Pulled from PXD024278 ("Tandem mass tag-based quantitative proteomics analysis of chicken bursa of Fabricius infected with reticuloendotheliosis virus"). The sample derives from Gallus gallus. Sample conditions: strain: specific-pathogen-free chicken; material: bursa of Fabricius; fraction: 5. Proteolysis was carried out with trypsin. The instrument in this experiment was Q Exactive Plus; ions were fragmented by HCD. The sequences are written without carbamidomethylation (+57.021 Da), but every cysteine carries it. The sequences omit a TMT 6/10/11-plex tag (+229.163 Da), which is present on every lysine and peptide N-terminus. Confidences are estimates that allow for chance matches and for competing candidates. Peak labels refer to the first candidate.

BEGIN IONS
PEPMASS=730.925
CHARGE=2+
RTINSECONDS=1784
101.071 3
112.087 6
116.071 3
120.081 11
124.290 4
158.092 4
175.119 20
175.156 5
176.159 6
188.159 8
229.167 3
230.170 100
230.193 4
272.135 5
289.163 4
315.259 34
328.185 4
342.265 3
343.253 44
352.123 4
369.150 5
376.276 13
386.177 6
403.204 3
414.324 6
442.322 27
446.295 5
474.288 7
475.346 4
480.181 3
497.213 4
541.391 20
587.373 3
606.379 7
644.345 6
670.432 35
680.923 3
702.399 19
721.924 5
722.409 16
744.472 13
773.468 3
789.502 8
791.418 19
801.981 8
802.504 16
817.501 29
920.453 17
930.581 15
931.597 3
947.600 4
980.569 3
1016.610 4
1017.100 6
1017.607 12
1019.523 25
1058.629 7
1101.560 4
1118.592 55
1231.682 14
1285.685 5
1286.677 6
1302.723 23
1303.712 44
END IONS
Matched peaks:
m/z 175.119: y1 +R
m/z 289.163: y2 +N
m/z 403.204: y3 +N
m/z 644.345: y5 +LQ
m/z 791.418: y6 +F
m/z 920.453: y7 +E
m/z 1019.523: y8 +V
m/z 1118.592: y9 +V
m/z 343.253: b1 +I
m/z 442.322: b2 +V
m/z 541.391: b3 +V
m/z 670.432: b4 +E
m/z 817.501: b5 +F
m/z 930.581: b6 +L
m/z 158.092: y1-17
m/z 272.135: y2-17
m/z 386.177: y3-17
m/z 1101.560: y9-17
m/z 315.259: a1
m/z 414.324: a2
m/z 789.502: a5
m/z 721.924: prec-18^2+
m/z 722.409: prec-17^2+
m/z 328.185: internal-VVE
m/z 101.071: imm Q
m/z 112.087: imm R-17
m/z 120.081: imm F
m/z 230.170: tag ion
Ranked matches:
1. IVVEFLQNNR (99%)
PTMs: only the fixed ones | Elemental formula: C63[13C]4H110N17[15N]O18 | Protein: DNA (cytosine-5)-methyltransferase 1 (DNMT1, Q92072) | Location: 422-431 | Organism: Gallus gallus | Order not shown by the fragments: none